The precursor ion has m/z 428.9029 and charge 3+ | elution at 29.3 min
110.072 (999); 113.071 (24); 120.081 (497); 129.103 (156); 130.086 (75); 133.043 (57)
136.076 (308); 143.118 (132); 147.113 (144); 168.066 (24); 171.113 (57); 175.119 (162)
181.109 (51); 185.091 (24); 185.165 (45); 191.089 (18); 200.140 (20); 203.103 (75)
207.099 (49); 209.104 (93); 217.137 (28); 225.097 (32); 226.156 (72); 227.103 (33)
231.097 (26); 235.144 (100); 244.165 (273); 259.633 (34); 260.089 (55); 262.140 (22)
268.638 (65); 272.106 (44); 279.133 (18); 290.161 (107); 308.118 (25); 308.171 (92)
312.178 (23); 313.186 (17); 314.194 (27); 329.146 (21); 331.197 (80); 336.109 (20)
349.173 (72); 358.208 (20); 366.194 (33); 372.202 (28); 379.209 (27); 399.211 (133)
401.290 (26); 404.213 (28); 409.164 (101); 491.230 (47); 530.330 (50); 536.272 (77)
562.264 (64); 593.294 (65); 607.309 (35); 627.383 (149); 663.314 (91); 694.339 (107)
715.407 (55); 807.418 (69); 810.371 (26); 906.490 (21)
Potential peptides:
* GLHAVLSAHSHR: confident
Mods: none
Monoisotopic mass: 1283.6847 Da
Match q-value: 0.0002
Order taken from the database: G1-L2
Identified fragments: 110.072 [immonium H] | 175.119 [y1] | 399.211 [y3] | 143.118 [a2] | 290.161 [b3-H2O] | 694.339 [y6] | 308.171 [b3] | 536.272 [y4] | 807.418 [y7] | 268.638 [y4++] | 171.113 [b2] | 607.309 [y5] | 259.633 [y4-H2O++] | 404.213 [y7++] | 372.202 [y10+++] | 379.209 [b4] | 312.178 [y2] | 906.490 [y8]
Probable second peptide in the scan: M(+15.99)GMHFTAC(+57.02)SPK [z=3] - 147.113 [y1] | 244.165 [y2] | 331.197 [y3] | 491.230 [y4] | 562.264 [y5] | 663.314 [y6]

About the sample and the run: Proteolysis: trypsin. Acquired on Q Exactive.